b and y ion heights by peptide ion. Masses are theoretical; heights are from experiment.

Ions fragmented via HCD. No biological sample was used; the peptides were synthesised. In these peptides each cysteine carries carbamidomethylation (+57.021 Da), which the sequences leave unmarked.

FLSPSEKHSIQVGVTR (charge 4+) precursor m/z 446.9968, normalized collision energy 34
175.119	215	y1
261.160	244	b2
266.166	36	y5++
276.167	297	y2
348.192	79	b3
375.235	178	y3
376.201	24	b10+++
432.257	999	y4
447.581	78	y12+++
479.932	163	y13+++
498.783	61	y9++
507.256	48	b9++
508.942	71	y14+++
531.325	489	y5
562.830	47	y10++
627.352	28	y11++
659.383	270	y6
670.868	176	y12++
677.362	19	b12++
719.394	140	y13++
772.468	47	y7
859.500	109	y8
996.559	75	y9

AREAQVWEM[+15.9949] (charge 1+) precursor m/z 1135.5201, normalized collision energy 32
228.146	92	b2
357.188	205	b3
428.225	269	b4
481.175	109	y3
556.284	159	b5
655.352	136	b6
841.432	184	b7
970.474	999	b8

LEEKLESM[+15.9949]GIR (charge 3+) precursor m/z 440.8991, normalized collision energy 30
175.119	421	y1
243.134	554	b2
246.634	88	y4++
288.203	86	y2
290.150	85	y5++
345.224	467	y3
475.260	596	y8++
492.260	217	y4
500.271	413	b4
539.782	634	y9++
579.292	704	y5
604.303	873	y10++
708.334	903	y6
821.419	999	y7
949.514	79	y8

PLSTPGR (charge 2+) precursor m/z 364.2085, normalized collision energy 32
175.119	527	y1
211.144	122	b2
298.176	37	b3
329.193	339	y3
430.241	66	y4
517.273	999	y5
630.357	743	y6

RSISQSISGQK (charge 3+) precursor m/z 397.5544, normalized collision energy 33
138.089	35	y2++
147.113	503	y1
244.140	140	b2
275.171	108	y2
332.193	219	y3
357.224	563	b3
419.225	999	y4
444.257	426	b4
532.309	192	y5
572.315	319	b5
619.341	311	y6
659.347	393	b6

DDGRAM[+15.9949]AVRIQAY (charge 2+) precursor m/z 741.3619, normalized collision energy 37
182.081	943	y1
231.061	471	b2
253.118	425	y2
288.083	97	b3
381.177	100	y3
444.184	536	b4
494.735	170	b9++
515.221	131	b5
615.306	183	b11++
626.335	999	y11++
650.362	439	y5
683.848	289	y12++
733.293	99	b7
749.430	337	y6
820.468	973	y7
967.503	103	y8
1038.540	123	y9